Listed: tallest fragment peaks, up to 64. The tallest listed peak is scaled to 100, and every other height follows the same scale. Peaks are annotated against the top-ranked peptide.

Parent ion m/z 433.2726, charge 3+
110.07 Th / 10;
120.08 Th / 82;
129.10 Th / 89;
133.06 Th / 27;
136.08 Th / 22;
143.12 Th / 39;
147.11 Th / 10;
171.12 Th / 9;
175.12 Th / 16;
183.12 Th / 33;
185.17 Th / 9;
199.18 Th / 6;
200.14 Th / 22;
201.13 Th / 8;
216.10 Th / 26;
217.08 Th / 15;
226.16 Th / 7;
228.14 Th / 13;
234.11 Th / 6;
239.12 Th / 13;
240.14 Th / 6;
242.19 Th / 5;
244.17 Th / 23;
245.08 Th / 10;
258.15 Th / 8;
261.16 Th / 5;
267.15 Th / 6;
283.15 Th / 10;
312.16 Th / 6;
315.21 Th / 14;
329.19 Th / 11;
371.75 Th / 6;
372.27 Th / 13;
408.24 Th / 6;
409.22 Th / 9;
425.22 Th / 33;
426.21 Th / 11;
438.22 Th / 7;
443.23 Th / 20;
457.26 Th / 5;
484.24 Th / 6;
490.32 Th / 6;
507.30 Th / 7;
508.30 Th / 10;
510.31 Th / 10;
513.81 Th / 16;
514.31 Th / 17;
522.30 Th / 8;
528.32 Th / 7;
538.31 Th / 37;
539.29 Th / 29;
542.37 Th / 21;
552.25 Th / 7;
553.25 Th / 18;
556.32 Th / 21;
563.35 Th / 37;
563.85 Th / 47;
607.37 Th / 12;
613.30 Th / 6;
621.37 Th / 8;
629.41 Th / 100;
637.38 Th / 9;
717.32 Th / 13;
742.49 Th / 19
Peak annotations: {"147.11": "y1", "244.17": "y2", "372.27": "y3", "542.37": "y5", "629.41": "y6", "315.21": "y6(2+)", "742.49": "y7", "371.75": "y7(2+)", "228.14": "b2", "329.19": "b3", "443.23": "b4", "556.32": "b5", "129.10": "y1-H2O", "226.16": "y2-H2O", "312.16": "b3-NH3", "425.22": "b4-H2O", "426.21": "b4-NH3", "538.31": "b5-H2O", "539.29": "b5-NH3", "200.14": "a2", "528.32": "a5", "258.15": "internal-ISG"}
Best candidate: QVTNIISGIKPK, 99%
Mods: none
Elemental formula: C58H104N16O17
Calculated monoisotopic mass: 1296.7765 Da
Explained intensity: 45%
Precursor neutral mass: 1296.796 Da

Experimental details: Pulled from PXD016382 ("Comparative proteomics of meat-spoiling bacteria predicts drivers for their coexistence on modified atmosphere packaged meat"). Sample conditions: material: bacterial cells; medium: meat simulation medium; time: exponential growth phase. Digestion was done with trypsin. Precursors were fragmented using HCD; instrument: Q Exactive HF-X.